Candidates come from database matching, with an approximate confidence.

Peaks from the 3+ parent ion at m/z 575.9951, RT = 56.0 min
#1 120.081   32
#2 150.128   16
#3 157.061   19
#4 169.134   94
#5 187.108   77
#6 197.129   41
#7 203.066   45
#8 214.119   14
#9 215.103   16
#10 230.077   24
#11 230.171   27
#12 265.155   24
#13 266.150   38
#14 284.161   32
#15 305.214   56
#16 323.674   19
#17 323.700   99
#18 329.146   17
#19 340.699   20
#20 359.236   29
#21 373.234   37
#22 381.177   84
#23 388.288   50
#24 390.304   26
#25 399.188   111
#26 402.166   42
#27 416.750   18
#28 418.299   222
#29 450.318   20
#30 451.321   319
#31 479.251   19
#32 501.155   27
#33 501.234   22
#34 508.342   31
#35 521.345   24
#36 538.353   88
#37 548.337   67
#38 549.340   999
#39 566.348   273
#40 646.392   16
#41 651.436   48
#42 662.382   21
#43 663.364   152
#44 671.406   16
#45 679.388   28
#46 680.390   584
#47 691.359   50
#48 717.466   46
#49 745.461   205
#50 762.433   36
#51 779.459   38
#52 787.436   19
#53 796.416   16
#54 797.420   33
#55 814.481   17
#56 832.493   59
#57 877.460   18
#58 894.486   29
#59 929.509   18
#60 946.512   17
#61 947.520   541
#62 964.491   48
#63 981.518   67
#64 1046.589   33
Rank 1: [TMTpro]-LMPVSDVNDK[TMTpro] (confident)
PTMs: a TMTpro tag on the N-terminus and a TMTpro tag on K10
Elemental formula: C63[13C]14H130N14[15N]4O23S
Theoretical neutral mass: 1724.9628 Da
Mass error: +0.4 ppm
Share of listed intensity explained: 83%
Backbone bonds with an ion: 9 of 9
Protein: Amidophosphoribosyltransferase (Ppat, Q8CIH9)
Protein positions: 211-220
Organism: Mus musculus
Order not shown by the fragments: none
Peak labels:
169.134 int(PV-CO)
187.108 int(VS)
197.129 int(PV)
203.066 int(SD)
214.119 int(VN)
215.103 int(DV)
230.077 int(ND)
266.150 int(PVS-H2O)
284.161 int(PVS)
305.214 whole tag
329.146 int(DVN)
340.699 y3^2
390.304 a1
399.188 int(PVSD)
418.299 b1
451.321 y1
521.345 a2
548.337 y2-H2O
549.340 b2
566.348 y2
646.392 b3
662.382 y3-H2O
663.364 y3-NH3
680.390 y3
717.466 a4
745.461 b4
762.433 y4-NH3
779.459 y4
814.481 b5-H2O
832.493 b5
877.460 y5-NH3
894.486 y5
929.509 b6-H2O
947.520 b6
964.491 y6-NH3
981.518 y6
1046.589 b7

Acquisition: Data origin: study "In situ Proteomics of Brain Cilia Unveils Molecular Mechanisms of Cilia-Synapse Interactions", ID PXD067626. The origin of the sample is Mus musculus. Sample conditions: extract: streptavidin-enriched biotinylated proteins; fraction: fraction 6. The protein sample was treated with trypsin for digestion. Fragmentation used: HCD.